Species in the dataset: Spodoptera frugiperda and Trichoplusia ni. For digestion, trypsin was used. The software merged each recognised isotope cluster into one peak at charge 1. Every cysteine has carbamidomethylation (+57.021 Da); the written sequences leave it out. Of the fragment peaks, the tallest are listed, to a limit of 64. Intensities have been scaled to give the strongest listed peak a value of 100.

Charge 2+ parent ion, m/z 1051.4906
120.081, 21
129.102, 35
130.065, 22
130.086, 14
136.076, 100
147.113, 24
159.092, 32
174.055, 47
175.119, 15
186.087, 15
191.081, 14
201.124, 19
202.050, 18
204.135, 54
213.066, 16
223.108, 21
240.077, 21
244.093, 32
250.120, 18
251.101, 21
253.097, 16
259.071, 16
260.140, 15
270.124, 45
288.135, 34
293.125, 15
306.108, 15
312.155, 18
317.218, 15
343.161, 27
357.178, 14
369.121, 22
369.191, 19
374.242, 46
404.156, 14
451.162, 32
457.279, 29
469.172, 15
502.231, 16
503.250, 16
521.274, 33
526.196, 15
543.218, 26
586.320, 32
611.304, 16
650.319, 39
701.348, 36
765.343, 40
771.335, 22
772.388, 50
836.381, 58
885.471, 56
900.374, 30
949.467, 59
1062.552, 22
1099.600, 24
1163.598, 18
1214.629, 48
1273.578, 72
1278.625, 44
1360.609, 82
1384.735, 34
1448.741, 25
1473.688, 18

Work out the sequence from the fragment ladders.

Precursor (2+) at m/z 1051.4906: neutral mass 2100.967 Da.

Here is the y series, read from the C-terminus and starting from water plus a proton (19.018):
y1 147.113: +128.095 = K
y2 204.135: +57.022 = G
y3 317.218: +113.083 = L/I
y4 374.242: +57.024 = G
y5 521.274: +147.032 = M(+15.99)
y6 650.319: +129.045 = E
y7 765.343: +115.024 = D
y8 836.381: +71.038 = A
y9 949.467: +113.086 = L/I
y10 1062.552: +113.085 = L/I
y11 1163.598: +101.046 = T
y12 1278.625: +115.027 = D
y14 1448.741: +170.116 = a gap, perhaps A + V, or G + L/I
End of the y ladder to MH+: 653.23 = a gap (residues unknown)

Reading from the N-terminal end, the b series starts at a proton (1.007):
b2 251.101: +250.094 = a gap, perhaps S + Y
b? 469.172: +218.071 = a gap, perhaps A + M(+15.99), or M + S
b? 526.196: +57.024 = G

Given the precursor mass, the b ion at 526.196 and the y ion at 1448.741 break bonds that are 128.04 apart: Q

The steps fix <250.094><218.071>GQ<170.116>DTLLADEM(+15.99)GLGK, where a mass stands for residues that they leave open. Read L as L or I.

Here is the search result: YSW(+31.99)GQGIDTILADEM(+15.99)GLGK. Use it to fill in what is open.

Gap 250.094 -> YS (250.095)
Gap 218.071 -> W(+31.99) (218.069)
Gap 170.116 -> GI (170.106)
Peptide mass: 2100.967 Da (calculated).

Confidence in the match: highly likely, 90%
Matched peaks: {"147.113": "y1+", "204.135": "y2+", "317.218": "y3+", "374.242": "y4+", "521.274": "y5+", "650.319": "y6+", "765.343": "y7+", "836.381": "y8+", "949.467": "y9+", "1062.552": "y10+", "1163.598": "y11+", "1278.625": "y12+", "1448.741": "y14+", "251.101": "b2+", "469.172": "b3+", "526.196": "b4+", "129.102": "y1-H2O+", "130.086": "y1-NH3+", "457.279": "y5-CH4SO+", "586.320": "y6-CH4SO+", "701.348": "y7-CH4SO+", "772.388": "y8-CH4SO+", "885.471": "y9-CH4SO+", "1099.600": "y11-CH4SO+", "1214.629": "y12-CH4SO+", "1384.735": "y14-CH4SO+", "451.162": "b3-H2O+", "223.108": "a2+", "404.156": "internal W(+31.99)GQ", "136.076": "imm(Y)", "159.092": "imm(W)"}